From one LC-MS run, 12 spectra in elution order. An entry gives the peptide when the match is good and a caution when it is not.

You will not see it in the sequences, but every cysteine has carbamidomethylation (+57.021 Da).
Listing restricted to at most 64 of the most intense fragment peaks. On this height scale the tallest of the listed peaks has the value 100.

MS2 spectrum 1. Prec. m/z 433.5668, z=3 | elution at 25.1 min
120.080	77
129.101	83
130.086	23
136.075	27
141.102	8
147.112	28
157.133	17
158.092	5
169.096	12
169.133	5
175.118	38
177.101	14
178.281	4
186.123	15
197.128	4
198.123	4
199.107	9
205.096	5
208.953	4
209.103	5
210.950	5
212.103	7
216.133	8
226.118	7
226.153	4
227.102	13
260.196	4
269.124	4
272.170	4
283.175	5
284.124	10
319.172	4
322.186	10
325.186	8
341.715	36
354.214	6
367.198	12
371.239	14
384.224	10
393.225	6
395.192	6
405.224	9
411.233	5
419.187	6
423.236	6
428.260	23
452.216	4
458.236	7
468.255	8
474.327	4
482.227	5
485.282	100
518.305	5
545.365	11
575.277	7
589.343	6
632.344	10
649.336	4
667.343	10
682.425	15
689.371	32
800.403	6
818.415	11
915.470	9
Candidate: TKPAPDGFGGPVR - highly likely, 95%
Peak labels: 120.080 immonium F | 158.092 y1-NH3 | 175.118 y1 | 186.123 y3++ | 212.103 int. GGP | 284.124 int. APD | 354.214 y3-NH3 | 371.239 y3 | 411.233 y4-NH3 | 428.260 y4 | 468.255 y5-NH3 | 485.282 y5 | 632.344 y6 | 667.343 b7 | 689.371 y7

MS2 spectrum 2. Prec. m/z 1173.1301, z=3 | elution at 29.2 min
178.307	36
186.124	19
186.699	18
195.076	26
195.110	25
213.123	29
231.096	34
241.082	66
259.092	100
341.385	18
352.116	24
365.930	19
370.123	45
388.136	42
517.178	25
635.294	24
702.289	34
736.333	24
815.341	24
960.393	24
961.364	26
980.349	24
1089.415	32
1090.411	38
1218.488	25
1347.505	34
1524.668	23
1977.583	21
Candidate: unknown

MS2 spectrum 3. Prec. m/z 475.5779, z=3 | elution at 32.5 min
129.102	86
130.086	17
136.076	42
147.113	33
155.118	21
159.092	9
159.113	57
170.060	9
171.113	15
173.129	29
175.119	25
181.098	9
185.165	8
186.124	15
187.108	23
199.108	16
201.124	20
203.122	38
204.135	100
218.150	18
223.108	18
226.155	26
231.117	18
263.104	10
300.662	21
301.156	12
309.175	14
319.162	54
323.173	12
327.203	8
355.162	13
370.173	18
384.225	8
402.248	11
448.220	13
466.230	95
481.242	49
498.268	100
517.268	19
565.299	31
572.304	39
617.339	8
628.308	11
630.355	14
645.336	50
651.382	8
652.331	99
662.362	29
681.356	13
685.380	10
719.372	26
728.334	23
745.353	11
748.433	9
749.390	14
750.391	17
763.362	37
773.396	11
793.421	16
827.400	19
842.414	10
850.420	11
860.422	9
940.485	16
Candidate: no peptide assigned

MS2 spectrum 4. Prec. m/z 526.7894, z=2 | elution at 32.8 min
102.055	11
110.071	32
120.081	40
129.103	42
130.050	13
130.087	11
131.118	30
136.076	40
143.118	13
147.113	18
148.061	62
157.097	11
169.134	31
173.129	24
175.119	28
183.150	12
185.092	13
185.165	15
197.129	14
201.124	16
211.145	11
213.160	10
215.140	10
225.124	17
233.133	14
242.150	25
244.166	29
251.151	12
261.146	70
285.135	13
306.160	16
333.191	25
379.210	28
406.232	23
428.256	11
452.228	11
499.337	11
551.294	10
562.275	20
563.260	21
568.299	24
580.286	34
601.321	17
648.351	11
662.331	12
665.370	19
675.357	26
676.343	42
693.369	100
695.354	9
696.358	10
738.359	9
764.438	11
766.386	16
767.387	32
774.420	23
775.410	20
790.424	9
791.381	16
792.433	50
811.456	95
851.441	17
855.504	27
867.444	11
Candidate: QIHSNIVLE - highly likely, 90%
Peak labels: 102.055 immonium E | 110.071 immonium H | 130.050 y1-H2O | 148.061 y1 | 225.124 b2-NH3 | 242.150 b2 | 261.146 y2 | 379.210 b3 | 452.228 int. IHSN | 562.275 b5-H2O | 563.260 b5-NH3 | 580.286 b5 | 665.370 a6 | 675.357 b6-H2O | 676.343 b6-NH3 | 693.369 b6 | 764.438 a7 | 774.420 b7-H2O | 775.410 b7-NH3 | 792.433 b7

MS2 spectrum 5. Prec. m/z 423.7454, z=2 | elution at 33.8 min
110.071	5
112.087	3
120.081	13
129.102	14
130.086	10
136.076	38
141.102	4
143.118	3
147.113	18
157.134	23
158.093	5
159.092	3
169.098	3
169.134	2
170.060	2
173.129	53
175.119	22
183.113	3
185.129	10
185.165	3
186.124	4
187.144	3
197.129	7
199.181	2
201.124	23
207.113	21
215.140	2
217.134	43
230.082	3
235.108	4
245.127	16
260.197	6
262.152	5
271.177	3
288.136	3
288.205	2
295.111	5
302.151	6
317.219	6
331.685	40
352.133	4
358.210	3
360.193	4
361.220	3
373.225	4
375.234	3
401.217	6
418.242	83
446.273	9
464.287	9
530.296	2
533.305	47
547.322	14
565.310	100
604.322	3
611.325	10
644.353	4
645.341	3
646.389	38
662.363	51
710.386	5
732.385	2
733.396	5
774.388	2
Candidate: LAPFGVSR - almost certain, 99%
Peak labels: 112.087 immonium R-NH3 | 120.081 immonium F | 141.102 int. AP-CO | 157.134 a2 | 158.093 y1-NH3 | 169.098 int. AP | 175.119 y1 | 185.129 b2 | 245.127 y2-NH3 | 262.152 y2 | 302.151 int. PFG | 331.685 y6++ | 361.220 y3 | 401.217 y4-NH3 | 418.242 y4 | 565.310 y5 | 644.353 y6-H2O | 645.341 y6-NH3 | 662.363 y6 | 733.396 y7

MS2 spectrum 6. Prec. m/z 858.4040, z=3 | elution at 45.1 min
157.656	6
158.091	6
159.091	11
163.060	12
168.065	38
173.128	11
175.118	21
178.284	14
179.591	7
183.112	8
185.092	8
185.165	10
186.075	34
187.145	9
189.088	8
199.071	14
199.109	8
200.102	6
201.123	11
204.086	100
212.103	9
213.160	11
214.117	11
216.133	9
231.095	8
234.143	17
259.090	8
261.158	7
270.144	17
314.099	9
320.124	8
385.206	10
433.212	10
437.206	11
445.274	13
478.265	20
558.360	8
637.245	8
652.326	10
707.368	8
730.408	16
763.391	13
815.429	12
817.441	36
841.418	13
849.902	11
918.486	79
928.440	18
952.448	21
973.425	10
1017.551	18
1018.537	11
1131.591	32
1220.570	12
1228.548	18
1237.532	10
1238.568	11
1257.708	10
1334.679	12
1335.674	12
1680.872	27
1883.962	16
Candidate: no reliable match

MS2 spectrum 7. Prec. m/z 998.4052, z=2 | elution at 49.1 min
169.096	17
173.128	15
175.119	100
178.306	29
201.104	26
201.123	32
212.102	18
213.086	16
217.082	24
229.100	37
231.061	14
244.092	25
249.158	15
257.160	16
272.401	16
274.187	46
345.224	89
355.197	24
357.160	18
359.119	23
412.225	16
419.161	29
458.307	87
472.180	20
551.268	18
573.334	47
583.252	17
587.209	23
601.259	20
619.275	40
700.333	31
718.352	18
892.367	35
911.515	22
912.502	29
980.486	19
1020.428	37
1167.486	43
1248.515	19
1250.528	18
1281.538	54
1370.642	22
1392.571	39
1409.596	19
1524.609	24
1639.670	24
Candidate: no confident match

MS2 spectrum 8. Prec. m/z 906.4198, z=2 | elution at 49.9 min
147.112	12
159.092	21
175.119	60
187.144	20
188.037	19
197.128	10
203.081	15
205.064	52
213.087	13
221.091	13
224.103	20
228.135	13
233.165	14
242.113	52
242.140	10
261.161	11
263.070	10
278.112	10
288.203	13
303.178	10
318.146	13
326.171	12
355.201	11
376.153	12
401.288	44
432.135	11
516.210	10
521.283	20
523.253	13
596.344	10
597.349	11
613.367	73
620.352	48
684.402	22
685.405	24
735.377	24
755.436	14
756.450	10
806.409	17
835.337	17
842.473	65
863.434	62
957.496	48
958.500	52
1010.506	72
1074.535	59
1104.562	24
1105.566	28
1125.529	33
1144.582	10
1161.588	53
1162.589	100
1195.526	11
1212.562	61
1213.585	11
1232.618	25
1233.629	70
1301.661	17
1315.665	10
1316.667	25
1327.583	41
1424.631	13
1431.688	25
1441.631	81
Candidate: GM[Oxidation]LDM[Oxidation]AGFDSAAPDIIR - almost certain, 99%
Peak labels: 175.119 y1 | 205.064 b2 | 288.203 y2 | 318.146 b3 | 326.171 int. PDI | 376.153 int. M[Oxidation]LD | 401.288 y3 | 516.210 b5-CH4SO | 596.344 y5-NH3 | 613.367 y5 | 684.402 y6 | 755.436 y7 | 842.473 y8 | 957.496 y9 | 958.500 y9 isotope | 1104.562 y10 | 1105.566 y10 isotope | 1161.588 y11 | 1232.618 y12 | 1315.665 y13-CH4SO

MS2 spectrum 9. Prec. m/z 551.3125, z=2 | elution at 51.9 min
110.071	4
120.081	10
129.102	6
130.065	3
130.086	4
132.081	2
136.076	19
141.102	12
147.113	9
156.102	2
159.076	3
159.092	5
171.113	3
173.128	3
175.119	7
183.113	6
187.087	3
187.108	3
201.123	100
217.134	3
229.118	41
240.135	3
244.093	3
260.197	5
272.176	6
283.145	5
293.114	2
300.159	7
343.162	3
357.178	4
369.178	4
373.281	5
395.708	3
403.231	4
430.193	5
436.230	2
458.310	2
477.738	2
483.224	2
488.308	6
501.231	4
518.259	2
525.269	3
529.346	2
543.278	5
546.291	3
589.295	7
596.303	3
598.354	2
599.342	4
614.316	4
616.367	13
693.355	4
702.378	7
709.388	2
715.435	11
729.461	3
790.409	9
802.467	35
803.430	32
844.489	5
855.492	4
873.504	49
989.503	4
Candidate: DLASVENLLK - almost certain, 98%
Peak labels: 129.102 y1-H2O | 130.086 y1-NH3 | 147.113 y1 | 159.076 int. AS | 187.108 int. SV | 201.123 a2 | 229.118 b2 | 244.093 int. EN | 260.197 y2 | 300.159 b3 | 343.162 int. VEN | 357.178 int. ENL | 369.178 b4-H2O | 373.281 y3 | 430.193 int. SVEN | 598.354 y5-H2O | 599.342 y5-NH3 | 616.367 y5 | 715.435 y6 | 802.467 y7 | 855.492 y8-H2O | 873.504 y8

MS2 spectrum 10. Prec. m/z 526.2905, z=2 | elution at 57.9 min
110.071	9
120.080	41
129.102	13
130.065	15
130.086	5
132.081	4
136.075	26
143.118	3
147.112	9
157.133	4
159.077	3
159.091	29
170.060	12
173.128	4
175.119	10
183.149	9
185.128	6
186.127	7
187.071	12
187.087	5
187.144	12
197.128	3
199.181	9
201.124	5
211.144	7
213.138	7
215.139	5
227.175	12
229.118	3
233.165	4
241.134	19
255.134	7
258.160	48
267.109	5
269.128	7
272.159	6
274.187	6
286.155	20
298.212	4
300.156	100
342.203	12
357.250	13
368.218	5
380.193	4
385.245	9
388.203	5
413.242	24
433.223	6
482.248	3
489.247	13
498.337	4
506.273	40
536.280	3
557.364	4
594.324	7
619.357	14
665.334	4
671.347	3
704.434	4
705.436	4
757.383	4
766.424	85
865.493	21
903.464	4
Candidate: WVFIPSFR - highly likely, 85%; or something unlisted - less likely, 15%
Peak labels: 120.080 immonium F | 159.091 immonium W | 175.119 y1 | 183.149 int. IP-CO | 211.144 int. IP | 258.160 a2 | 286.155 b2 | 433.223 b3 | 489.247 y4-NH3 | 506.273 y4 | 619.357 y5 | 766.424 y6 | 865.493 y7

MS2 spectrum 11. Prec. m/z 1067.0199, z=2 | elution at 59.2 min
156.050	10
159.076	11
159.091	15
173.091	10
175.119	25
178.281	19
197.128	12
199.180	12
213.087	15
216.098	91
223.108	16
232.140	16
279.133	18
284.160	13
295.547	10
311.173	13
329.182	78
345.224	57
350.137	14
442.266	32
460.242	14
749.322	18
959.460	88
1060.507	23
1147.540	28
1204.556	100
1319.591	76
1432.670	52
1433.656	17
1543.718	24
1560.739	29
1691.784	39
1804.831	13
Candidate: TNILMQLDGSTPICEDIGR - almost certain, 99%
Peak labels: 175.119 y1 | 216.098 b2 | 232.140 y2 | 311.173 b3-H2O | 329.182 b3 | 345.224 y3 | 442.266 b4 | 749.322 y6 | 959.460 y8 | 1060.507 y9 | 1147.540 y10 | 1204.556 y11 | 1319.591 y12 | 1432.670 y13 | 1543.718 y14-NH3 | 1560.739 y14 | 1691.784 y15

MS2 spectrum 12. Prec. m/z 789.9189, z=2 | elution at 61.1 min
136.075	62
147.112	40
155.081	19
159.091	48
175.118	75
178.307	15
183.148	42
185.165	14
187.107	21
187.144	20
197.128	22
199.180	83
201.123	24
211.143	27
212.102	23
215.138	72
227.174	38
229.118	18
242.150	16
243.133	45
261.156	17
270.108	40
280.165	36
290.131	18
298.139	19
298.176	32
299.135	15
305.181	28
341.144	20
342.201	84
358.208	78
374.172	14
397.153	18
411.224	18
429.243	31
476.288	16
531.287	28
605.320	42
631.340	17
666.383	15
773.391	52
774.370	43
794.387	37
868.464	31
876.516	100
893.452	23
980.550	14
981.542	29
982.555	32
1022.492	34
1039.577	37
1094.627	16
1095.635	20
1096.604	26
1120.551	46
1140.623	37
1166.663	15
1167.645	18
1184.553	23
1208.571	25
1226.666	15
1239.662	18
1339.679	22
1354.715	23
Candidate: unassigned

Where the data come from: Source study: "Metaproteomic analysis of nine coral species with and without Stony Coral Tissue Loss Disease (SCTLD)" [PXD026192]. Metaproteomic survey of the coral holobiont in nine reef-building coral species sampled as apparently healthy colonies or colonies with Stony Coral Tissue Loss Disease (SCTLD), to find molecular traits of disease progression shared across species. The runs here cover six species. Sample details: organism: Meandrina meandrites; material: coral nubbin (tissue with skeleton). The proteins were cleaved with trypsin. Acquisition instrument: Orbitrap Fusion Lumos.